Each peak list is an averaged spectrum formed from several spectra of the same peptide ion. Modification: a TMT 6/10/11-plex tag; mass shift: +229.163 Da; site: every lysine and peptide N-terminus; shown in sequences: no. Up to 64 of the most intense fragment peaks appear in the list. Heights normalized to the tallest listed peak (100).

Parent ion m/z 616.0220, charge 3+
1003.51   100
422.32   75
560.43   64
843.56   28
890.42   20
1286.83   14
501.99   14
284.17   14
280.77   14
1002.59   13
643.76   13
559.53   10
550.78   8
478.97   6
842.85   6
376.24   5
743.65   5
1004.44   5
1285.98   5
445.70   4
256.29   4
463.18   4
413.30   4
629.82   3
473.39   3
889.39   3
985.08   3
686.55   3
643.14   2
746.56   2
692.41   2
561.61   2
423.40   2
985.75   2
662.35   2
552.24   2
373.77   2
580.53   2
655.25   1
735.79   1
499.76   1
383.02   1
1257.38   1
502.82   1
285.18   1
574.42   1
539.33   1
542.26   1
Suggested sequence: VVADEFLPWPSK, probability 99%
Calculated monoisotopic mass: 1845.0442 Da
Interpreted peaks: [(1003.51, "b7"), (422.32, "y5^2"), (560.43, "y3"), (843.56, "y5"), (890.42, "b6"), (1286.83, "b9"), (501.99, "b7^2"), (280.77, "y3^2"), (643.76, "b9^2"), (550.78, "b8^2"), (478.97, "y6^2"), (376.24, "y1"), (743.65, "b5"), (1004.44, "b7 M+1"), (445.70, "b6^2"), (463.18, "y2"), (746.56, "y4"), (692.41, "b10^2"), (561.61, "y3 M+1")]

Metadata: The sample comes from Zea mays. Fragmented by CID. The fragment scans are low resolution (about ±0.5 m/z).